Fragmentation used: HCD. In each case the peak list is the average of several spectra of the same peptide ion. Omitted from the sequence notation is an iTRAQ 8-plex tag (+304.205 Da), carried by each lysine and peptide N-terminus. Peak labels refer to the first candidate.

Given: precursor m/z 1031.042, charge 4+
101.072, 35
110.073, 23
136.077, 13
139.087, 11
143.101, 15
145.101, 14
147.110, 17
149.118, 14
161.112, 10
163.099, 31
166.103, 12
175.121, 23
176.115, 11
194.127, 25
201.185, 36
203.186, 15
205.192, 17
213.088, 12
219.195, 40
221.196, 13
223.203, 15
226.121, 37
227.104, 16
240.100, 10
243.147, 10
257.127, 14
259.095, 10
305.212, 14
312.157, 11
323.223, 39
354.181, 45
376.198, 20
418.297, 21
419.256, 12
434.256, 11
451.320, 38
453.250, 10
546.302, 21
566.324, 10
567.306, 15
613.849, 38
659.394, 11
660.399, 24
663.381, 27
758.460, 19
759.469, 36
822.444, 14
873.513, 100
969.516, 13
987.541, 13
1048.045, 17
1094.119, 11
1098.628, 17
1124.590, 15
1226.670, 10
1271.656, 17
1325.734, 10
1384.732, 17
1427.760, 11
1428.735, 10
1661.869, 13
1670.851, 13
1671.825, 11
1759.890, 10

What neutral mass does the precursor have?
4120.139 Da; that is (m/z − 1.00728) times 4.

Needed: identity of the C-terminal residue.
Arginine, symbol R.

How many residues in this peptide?
Length: 34 residues.

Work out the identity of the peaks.
175.12 y1, 376.20 y3, 546.30 y5, 659.39 y6, 758.46 y7, 987.54 y9, 1124.59 y10, 1271.66 y11, 1427.76 y13, 1670.85 y15, 1048.05 y19^2, 418.30 b1, 660.40 b3, 759.47 b4, 873.51 b5, 1098.63 b7, 1226.67 b8, 1325.73 b9, 969.52 y9-H2O, 312.16 internal-PDV, 354.18 internal-PQQ, 453.25 internal-PQQV, 101.07 immonium Q, 110.07 immonium H, 305.21 intact tag

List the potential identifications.
LNQVNPQQVIFAQQNPDVIDQGVFHNDVIAVSNR
Estimated probability: 0.98

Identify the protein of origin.
N-succinylarginine dihydrolase (astB, P76216), residues 224 to 257.

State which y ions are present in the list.
y1, y3, y5, y6, y7, y9, y10, y11, y13, y15 and y19.